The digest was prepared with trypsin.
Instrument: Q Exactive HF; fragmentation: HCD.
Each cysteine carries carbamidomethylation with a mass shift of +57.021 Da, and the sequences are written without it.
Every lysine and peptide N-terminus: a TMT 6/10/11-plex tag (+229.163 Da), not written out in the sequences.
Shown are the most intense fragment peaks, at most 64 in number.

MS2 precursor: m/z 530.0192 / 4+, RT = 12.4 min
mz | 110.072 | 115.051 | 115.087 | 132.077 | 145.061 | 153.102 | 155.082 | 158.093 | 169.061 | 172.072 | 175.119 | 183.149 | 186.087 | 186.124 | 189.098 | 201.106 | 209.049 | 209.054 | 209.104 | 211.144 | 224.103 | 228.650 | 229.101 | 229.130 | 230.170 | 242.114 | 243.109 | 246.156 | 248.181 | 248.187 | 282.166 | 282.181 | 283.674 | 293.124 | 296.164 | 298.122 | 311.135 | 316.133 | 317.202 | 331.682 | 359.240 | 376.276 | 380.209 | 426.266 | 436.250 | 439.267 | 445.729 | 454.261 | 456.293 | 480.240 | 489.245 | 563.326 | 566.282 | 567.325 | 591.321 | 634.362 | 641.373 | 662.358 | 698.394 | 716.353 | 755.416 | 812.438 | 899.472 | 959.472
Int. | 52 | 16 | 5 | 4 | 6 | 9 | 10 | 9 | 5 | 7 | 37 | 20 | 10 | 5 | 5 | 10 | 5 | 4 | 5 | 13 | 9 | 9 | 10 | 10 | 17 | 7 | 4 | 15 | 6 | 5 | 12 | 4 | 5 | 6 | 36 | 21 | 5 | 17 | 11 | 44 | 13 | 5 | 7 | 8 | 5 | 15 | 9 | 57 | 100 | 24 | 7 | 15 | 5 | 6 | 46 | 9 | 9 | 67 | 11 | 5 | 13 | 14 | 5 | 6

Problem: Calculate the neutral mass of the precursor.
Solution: Using (m/z − 1.00728) × 4, the mass is 2116.048 Da.

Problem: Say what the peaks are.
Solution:
y1 175.119
y2 246.156
y3 359.240
y4 456.293
y4++ 228.650
y6 641.373
y7 698.394
y8 755.416
y9 812.438
y10 899.472
b1 317.202
b2 454.261
b3 591.321
b3++ 296.164
b4 662.358
b4++ 331.682
b5++ 380.209
b6++ 445.729
b7++ 489.245
b9++ 566.282
y1-NH3 158.093
y2-NH3 229.130
y4-NH3 439.267
y5-NH3 567.325
b2-H2O 436.250
b7-H2O 959.472
b7-H2O++ 480.240
a2 426.266
a3 563.326
a4 634.362
internal GG 115.051
internal GS 145.061
internal PG 155.082
internal GGG 172.072
internal PL-CO 183.149
internal GQ 186.087
internal PM-CO 201.106
internal HA 209.104
internal PL 211.144
internal SPG-H2O 224.103
internal PM 229.101
internal SPG 242.114
internal GGQ 243.109
internal PLA 282.181
internal PMS-H2O 298.122
internal PMS 316.133
imm(H) 110.072
cleaved tag 230.170

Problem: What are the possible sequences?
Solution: SHHAPMSPGSSGGGGQPLAR 0.99

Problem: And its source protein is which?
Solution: AT-rich interactive domain-containing protein 1A (ARID1A, O14497), residues 357 to 376.

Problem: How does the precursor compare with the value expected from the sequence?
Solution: Taking 530.0182 as the calculated m/z, the error equals +2.0 ppm.

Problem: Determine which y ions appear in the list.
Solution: y1, y2, y3, y4, y6, y7, y8, y9 and y10.